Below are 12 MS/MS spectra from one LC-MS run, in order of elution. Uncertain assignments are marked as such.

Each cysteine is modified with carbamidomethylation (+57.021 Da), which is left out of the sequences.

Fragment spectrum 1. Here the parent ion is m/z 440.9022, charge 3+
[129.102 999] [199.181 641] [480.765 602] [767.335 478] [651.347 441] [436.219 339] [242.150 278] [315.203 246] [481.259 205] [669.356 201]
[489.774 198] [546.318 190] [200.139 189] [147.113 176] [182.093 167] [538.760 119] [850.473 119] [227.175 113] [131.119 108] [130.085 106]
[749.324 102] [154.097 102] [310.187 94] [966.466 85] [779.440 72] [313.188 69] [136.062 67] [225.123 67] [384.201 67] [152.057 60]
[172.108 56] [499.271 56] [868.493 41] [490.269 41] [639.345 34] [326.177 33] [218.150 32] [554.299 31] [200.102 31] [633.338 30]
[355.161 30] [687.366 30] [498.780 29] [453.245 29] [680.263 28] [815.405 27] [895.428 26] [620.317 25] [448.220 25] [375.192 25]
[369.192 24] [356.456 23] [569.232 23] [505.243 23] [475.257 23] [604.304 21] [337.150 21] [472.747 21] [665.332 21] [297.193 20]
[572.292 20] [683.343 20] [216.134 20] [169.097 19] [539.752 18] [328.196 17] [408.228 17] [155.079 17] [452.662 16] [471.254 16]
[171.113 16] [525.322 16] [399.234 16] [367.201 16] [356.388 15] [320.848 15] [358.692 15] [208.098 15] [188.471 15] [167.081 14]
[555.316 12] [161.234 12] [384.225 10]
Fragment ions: {"y1-H2O": 129.102, "y1-NH3": 130.085, "y1": 147.113, "a2": 199.181, "y2-H2O": 200.139, "y2": 218.150, "b2": 227.175, "y3-H2O": 297.193, "internal LQA": 313.188, "y3": 315.203, "internal QAK": 328.196, "y4-H3PO4": 384.225, "y8-H3PO4^2+": 399.234, "y8^2+": 448.220, "y5-H3PO4": 471.254, "y10-H3PO4^2+": 498.780, "y10-H2O^2+": 538.760, "y11-H3PO4^2+": 555.316, "y5": 569.232, "y11^2+": 604.304, "y7-H3PO4": 669.356, "y7-H2O": 749.324, "y7": 767.335, "y9-H3PO4": 868.493, "y8": 895.428, "y9": 966.466}
Rank 1: ILQAKPTSS(ph)PAK 0.65; else ILQAKPTS(ph)SPAK 0.30
These differ only in where the modification sits.
Neutral mass: 1319.685 Da

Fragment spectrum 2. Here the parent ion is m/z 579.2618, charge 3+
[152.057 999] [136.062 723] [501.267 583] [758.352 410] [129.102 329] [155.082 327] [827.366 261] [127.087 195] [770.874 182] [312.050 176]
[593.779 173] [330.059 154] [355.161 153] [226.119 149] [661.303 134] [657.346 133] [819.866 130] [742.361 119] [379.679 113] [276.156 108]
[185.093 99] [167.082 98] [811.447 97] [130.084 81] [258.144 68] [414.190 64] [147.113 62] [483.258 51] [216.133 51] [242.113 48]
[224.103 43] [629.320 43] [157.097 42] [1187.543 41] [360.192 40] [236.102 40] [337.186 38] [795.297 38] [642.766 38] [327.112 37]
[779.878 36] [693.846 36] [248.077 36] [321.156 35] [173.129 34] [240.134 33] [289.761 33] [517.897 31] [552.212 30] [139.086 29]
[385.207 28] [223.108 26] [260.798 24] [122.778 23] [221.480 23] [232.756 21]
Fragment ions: {"a2": 127.087, "y1-H2O": 129.102, "y1-NH3": 130.084, "y1": 147.113, "b2": 155.082, "internal PS-CO": 157.097, "internal PS-H2O": 167.082, "internal PS": 185.093, "internal SK": 216.133, "internal GPS-H2O": 224.103, "internal PQ": 226.119, "internal GPS": 242.113, "y2-H2O": 258.144, "y2": 276.156, "b4-H2O": 321.156, "internal PQE": 355.161, "y6^2+": 379.679, "internal PSLS": 385.207, "y7-H3PO4^2+": 414.190, "y4-H2O": 483.258, "y4": 501.267, "y11-H3PO4^2+": 593.779, "y11^2+": 642.766, "y5": 661.303, "y13-H3PO4^2+": 693.846, "y14-H3PO4^2+": 742.361, "y6": 758.352, "y15-H3PO4^2+": 770.874, "y15^2+": 819.866, "y7-H3PO4": 827.366}
Rank 1: PGPSLSGSKS(ph)PCPQEK 0.95
Chemical formula: C69H115N20O28PS; Theoretical neutral mass: 1734.7648 Da; Neutral mass: 1734.764 Da; Termini: one end was not made by the enzyme

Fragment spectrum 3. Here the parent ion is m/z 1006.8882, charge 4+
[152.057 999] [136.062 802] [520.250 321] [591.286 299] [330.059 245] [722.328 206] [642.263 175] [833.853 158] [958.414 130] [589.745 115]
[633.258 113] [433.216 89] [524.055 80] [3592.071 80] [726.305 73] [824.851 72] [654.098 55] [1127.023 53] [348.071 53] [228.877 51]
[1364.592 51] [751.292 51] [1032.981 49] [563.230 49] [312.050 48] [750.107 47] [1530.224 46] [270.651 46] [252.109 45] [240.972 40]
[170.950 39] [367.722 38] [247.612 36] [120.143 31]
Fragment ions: {"b2": 252.109, "y4": 433.216, "y5": 520.250, "b11^2+": 563.230, "b12-H2O^2+": 589.745, "y6": 591.286, "b13-H2O^2+": 633.258, "b13^2+": 642.263, "y7": 722.328, "b15^2+": 726.305, "b17-H3PO4^2+": 824.851}
Rank 1: HNSDAHSTTSSASPAQS(ph)PCYSNQSDDGSDTEMASGSNR with an M+1 precursor 0.15; else HNSDAHSTTSSASPAQSPCYSNQSDDGS(ph)DTEMASGSNR with an M+1 precursor 0.05; else HNSDAHSTTSSASPAQSPCY(ph)SNQSDDGSDTEMASGSNR with an M+1 precursor 0.05; else HNSDAHSTTSSASPAQSPCYSNQS(ph)DDGSDTEMASGSNR with an M+1 precursor 0.05; else anything else 0.70
These differ only in where the modification sits.
Neutral mass: 4023.524 Da (M+1 peak)

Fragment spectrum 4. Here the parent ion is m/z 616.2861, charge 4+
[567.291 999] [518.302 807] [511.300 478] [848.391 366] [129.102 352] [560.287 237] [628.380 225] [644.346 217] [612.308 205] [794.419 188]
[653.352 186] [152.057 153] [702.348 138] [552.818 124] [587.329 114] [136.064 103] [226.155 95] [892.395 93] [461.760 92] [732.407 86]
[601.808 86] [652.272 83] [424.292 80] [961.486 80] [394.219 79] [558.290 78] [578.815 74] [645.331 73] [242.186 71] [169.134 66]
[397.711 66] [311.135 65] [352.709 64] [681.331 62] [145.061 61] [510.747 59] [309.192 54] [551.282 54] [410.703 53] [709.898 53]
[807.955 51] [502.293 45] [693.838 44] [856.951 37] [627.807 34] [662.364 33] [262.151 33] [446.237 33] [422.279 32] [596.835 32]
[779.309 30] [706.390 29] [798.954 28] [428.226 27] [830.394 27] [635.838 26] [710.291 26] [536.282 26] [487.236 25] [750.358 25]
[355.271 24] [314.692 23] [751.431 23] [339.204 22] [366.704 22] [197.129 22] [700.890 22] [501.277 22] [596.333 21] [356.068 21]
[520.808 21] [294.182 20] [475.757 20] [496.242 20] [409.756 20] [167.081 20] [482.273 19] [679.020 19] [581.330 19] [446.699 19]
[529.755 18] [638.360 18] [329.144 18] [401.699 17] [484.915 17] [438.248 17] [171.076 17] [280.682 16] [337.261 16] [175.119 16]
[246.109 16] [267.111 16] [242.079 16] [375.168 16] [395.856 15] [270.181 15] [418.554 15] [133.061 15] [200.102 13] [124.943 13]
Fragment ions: {"y1-H2O": 129.102, "b2": 145.061, "b3": 246.109, "y5^2+": 314.692, "b4-H3PO4": 329.144, "b7^2+": 375.168, "internal PKPV": 422.279, "internal PLRD": 482.273, "y9-H3PO4^2+": 511.300, "b10-NH3^2+": 529.755, "y9-H2O^2+": 551.282, "y9^2+": 560.287, "y10-H3PO4^2+": 601.808, "y5": 628.380, "y11-H3PO4^2+": 645.331, "b6": 652.272, "y12-H3PO4^2+": 702.348, "b8": 848.391, "y15-H3PO4^2+": 856.951, "b9": 961.486}
Rank 1: SGTT(ph)PKPVINST(ph)PGRT(ph)PLRDK 0.90
Chemical formula: C95H167N30O40P3; Theoretical neutral mass: 2461.1169 Da; Neutral mass: 2461.115 Da

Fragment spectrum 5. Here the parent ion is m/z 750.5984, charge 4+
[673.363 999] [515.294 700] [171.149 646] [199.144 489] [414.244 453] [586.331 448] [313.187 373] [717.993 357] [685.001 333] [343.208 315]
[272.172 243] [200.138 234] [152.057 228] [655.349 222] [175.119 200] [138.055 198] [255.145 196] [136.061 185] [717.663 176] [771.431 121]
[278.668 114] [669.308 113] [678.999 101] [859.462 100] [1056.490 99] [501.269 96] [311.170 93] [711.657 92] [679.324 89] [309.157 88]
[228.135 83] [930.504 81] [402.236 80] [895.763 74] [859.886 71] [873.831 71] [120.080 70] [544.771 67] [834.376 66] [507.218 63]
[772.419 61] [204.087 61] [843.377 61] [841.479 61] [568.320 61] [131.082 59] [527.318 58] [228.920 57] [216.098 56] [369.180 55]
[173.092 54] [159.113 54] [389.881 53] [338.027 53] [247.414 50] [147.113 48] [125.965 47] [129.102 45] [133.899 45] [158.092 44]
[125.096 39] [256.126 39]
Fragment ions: {"y1-NH3": 158.092, "a2": 171.149, "internal TA": 173.092, "y1": 175.119, "b2": 199.144, "internal NI-CO": 200.138, "internal NI": 228.135, "y2-NH3": 255.145, "y2": 272.172, "b3": 313.187, "y3": 343.208, "y4": 414.244, "y5": 515.294, "b5": 527.318, "y6-H2O": 568.320, "y6": 586.331, "y7-H2O": 655.349, "y7": 673.363, "y21^3+": 717.663, "y21^3+ iso1": 717.993, "b16-H3PO4^2+": 834.376, "y9": 859.462, "y10": 930.504}
Rank 1: VVNITS(ph)PGHDASSRS(ph)PTTTASVSATAAPR with an M+1 precursor 0.40; else VVNITS(ph)PGHDASS(ph)RSPTTTASVSATAAPR with an M+1 precursor 0.10; else VVNITS(ph)PGHDAS(ph)SRSPTTTASVSATAAPR with an M+1 precursor 0.10; else VVNITS(ph)PGHDASSRSPTTT(ph)ASVSATAAPR with an M+1 precursor 0.05; else anything else 0.35
These differ only in where the modification sits.
Neutral mass: 2998.364 Da (M+1 peak)

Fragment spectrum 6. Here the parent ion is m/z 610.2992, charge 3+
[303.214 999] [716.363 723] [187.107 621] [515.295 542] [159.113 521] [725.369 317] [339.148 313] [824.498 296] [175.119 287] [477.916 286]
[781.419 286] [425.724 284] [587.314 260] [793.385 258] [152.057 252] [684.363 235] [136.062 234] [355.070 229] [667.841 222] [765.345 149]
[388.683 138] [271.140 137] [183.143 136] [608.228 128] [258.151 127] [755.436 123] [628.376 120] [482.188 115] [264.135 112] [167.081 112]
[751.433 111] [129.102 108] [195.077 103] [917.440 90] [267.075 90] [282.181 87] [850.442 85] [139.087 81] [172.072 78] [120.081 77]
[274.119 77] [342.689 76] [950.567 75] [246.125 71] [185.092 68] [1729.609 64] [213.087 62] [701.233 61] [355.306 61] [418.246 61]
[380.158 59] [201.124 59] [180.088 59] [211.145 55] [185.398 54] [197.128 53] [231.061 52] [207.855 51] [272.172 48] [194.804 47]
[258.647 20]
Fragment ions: {"y1": 175.119, "y4^2+": 258.151, "b2": 267.075, "b3-H3PO4": 282.181, "y2": 303.214, "b3": 380.158, "y3": 418.246, "internal PPDGN(deam)": 482.188, "y4": 515.295, "y5": 628.376, "y13-H2O^2+": 667.841, "y14-H2O^2+": 716.363, "y14^2+": 725.369, "y7": 824.498}
Rank 1: S(ph)VLPPDGN(deam)GSPVLPDKR 0.90
Chemical formula: C76H126N21O29P; Theoretical neutral mass: 1827.8768 Da; Neutral mass: 1827.876 Da

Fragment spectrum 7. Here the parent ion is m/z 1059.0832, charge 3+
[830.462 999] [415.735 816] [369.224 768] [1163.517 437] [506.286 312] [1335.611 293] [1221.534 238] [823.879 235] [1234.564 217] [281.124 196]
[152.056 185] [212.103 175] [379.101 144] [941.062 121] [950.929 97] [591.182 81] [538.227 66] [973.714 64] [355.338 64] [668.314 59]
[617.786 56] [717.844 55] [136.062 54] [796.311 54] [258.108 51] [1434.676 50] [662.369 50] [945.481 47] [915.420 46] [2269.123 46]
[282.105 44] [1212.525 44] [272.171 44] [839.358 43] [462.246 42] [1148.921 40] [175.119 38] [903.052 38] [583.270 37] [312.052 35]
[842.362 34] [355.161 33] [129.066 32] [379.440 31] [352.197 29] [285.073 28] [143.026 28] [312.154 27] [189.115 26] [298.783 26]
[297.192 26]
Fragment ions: {"b2": 129.066, "y1": 175.119, "internal PN": 212.103, "b3": 258.108, "y2": 272.171, "internal PDV": 312.154, "y3-NH3": 352.197, "b4": 355.161, "y3": 369.224, "y8^2+": 415.735, "internal PAGVH": 462.246, "y4": 506.286, "b6-H2O": 538.227, "y6": 662.369, "y8": 830.462, "b9": 839.358}
Rank 1: AGEPNSPDAEEAN(deam)S(ph)PDVT(ph)AGCDPAGVHPPR 0.65; else AGEPNSPDAEEANS(ph)PDVT(ph)AGCDPAGVHPPR with an M+1 precursor 0.10; else AGEPNS(ph)PDAEEANS(ph)PDVTAGCDPAGVHPPR with an M+1 precursor 0.05; else anything else 0.20
Neutral mass: 3174.228 Da

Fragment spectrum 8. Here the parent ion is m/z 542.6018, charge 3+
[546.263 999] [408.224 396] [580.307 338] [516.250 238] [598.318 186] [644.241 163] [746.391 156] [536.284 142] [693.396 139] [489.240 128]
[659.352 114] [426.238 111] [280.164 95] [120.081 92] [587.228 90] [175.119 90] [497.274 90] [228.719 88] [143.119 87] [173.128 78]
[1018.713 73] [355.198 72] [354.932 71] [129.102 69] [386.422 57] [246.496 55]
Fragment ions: {"y1": 175.119, "b4": 355.198, "b5-H2O": 408.224, "b5": 426.238, "y5-H3PO4": 489.240, "b6": 497.274, "y6-H3PO4": 546.263, "b7-H2O": 580.307, "y5": 587.228, "b7": 598.318, "y6": 644.241, "y7-H3PO4": 659.352, "b8-H2O": 693.396, "y8-H3PO4": 746.391}
Rank 1: PGLSAATLASLGGTSS(ph)R 0.40; else PGLSAATLASLGGTS(ph)SR 0.35; else PGLSAATLASLGGT(ph)SSR 0.20
These differ only in where the modification sits.
Neutral mass: 1624.784 Da

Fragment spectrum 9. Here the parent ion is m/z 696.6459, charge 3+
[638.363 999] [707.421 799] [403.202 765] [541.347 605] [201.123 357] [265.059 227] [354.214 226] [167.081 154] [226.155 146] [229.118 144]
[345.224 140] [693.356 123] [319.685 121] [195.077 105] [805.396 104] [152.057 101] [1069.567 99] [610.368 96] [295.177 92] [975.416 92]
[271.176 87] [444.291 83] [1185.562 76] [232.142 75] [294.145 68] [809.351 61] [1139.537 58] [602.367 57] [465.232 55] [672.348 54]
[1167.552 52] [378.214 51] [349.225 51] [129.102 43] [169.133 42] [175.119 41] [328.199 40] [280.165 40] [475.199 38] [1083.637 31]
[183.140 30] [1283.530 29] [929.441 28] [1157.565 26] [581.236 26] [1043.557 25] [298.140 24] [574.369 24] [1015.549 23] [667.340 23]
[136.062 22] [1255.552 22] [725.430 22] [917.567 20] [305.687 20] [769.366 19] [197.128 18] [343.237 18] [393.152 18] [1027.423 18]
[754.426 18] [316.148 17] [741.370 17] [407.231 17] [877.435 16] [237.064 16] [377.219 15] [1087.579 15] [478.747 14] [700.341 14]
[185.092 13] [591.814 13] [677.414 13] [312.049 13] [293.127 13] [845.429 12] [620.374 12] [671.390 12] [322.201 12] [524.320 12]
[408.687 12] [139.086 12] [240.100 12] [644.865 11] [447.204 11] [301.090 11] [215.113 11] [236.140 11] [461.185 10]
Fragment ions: {"internal PV-CO": 169.133, "y1": 175.119, "internal PV": 197.128, "a2": 201.123, "y2-NH3": 215.113, "internal PK": 226.155, "b2": 229.118, "y2": 232.142, "internal S(ph)P-CO": 237.064, "internal S(ph)P": 265.059, "y5^2+": 271.176, "b3-H2O": 298.140, "y6-H3PO4^2+": 305.687, "b3": 316.148, "y3-NH3": 328.199, "y3": 345.224, "y7-H3PO4^2+": 354.214, "internal S(ph)PK": 393.152, "y7^2+": 403.202, "y4": 444.291, "y5-NH3": 524.320, "y5": 541.347, "y6-H3PO4": 610.368, "internal PKPS(ph)PI": 700.341, "y7-H3PO4": 707.421, "y7": 805.396, "b7": 809.351, "y9-H3PO4": 917.567, "b9-H3PO4": 975.416, "y9": 1015.549, "b11-H3PO4": 1185.562, "b11": 1283.530}
Rank 1: DLSTS(ph)PKPS(ph)PIPS(ph)PVLGR 0.55; else DLST(ph)SPKPS(ph)PIPS(ph)PVLGR 0.20; else DLST(ph)S(ph)PKPSPIPS(ph)PVLGR 0.10; else DLS(ph)TSPKPS(ph)PIPS(ph)PVLGR 0.05
These differ only in where the modification sits.
Neutral mass: 2086.916 Da

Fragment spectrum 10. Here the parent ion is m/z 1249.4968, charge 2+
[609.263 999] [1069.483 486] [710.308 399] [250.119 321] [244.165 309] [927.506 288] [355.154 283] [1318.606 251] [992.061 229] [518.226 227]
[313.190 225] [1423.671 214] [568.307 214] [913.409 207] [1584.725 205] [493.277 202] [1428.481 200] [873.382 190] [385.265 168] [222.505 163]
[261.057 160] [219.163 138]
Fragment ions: {"y2": 244.165, "y3-H2O": 313.190, "b5-H3PO4": 518.226, "y5": 609.263, "y6": 710.308, "y7": 873.382, "y9": 1069.483, "y13-H3PO4": 1423.671}
Rank 1: YS(ph)PTSPTYS(ph)PTSPVYTPT(ph)SPK 0.40; else YS(ph)PTSPTYSPTS(ph)PVYTPT(ph)SPK 0.25; else Y(ph)S(ph)PTSPTYSPTSPVYTPTS(ph)PK 0.15; else anything else 0.20
These differ only in where the modification sits.
Neutral mass: 2496.979 Da

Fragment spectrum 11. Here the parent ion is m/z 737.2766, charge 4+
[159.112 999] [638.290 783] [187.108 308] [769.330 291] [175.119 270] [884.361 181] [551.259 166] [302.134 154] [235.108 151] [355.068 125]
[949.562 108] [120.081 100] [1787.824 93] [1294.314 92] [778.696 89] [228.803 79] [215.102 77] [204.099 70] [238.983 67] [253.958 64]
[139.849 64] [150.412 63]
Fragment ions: {"imm F": 120.081, "a2": 159.112, "y1": 175.119, "b2": 187.108, "internal VD": 215.102, "b3": 302.134, "y4": 551.259, "y5": 638.290, "y6": 769.330, "y7": 884.361}
Rank 1: SVDFNNWKDWEDDS(ph)DEDMSNFDR 0.90
Chemical formula: C121H165N32O51PS; Theoretical neutral mass: 2945.0760 Da; Neutral mass: 2945.077 Da; Termini: one end was not made by the enzyme

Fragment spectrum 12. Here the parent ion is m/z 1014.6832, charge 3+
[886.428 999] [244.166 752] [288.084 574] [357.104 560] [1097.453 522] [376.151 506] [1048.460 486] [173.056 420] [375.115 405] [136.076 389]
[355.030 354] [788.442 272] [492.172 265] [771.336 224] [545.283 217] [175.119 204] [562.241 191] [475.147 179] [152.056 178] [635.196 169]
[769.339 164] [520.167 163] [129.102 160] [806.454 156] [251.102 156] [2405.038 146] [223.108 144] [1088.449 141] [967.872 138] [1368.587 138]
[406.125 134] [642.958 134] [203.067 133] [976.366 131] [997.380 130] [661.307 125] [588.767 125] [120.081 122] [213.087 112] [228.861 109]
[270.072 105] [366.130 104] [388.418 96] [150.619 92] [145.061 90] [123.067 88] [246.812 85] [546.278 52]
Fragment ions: {"imm F": 120.081, "y1-H2O": 129.102, "imm Y": 136.076, "a2": 145.061, "b2": 173.056, "internal DS": 203.067, "internal DP": 213.087, "internal SY-CO": 223.108, "y2": 244.166, "internal SY": 251.102, "b3-H2O": 270.072, "b3": 288.084, "b4-H2O": 357.104, "internal DSY": 366.130, "b4": 375.115, "internal YDP": 376.151, "b5-H2O": 520.167, "y4": 562.241, "b6-H2O": 635.196, "y5": 661.307, "y7-H3PO4": 788.442, "y7": 886.428, "y15^2+": 967.872}
Rank 1: DGDSYDPY(ph)DFS(ph)DTEEEMPQVHT(ph)PK 0.40; else DGDSYDPY(ph)DFSDT(ph)EEEMPQVHT(ph)PK 0.35; else anything else 0.25
These differ only in where the modification sits.
Neutral mass: 3041.028 Da

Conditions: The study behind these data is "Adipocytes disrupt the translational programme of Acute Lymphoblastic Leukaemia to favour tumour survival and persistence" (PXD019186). Species of origin: Homo sapiens. Sample conditions: strain: Nalm-6; material: leukaemia cells isolated from co-culture; health: acute lymphoblastic leukaemia; medium: RPMI 1640 with 10% FBS; extract: phosphopeptides (TiO2 enrichment). Protease: trypsin. Measurements were performed with Q Exactive as the instrument.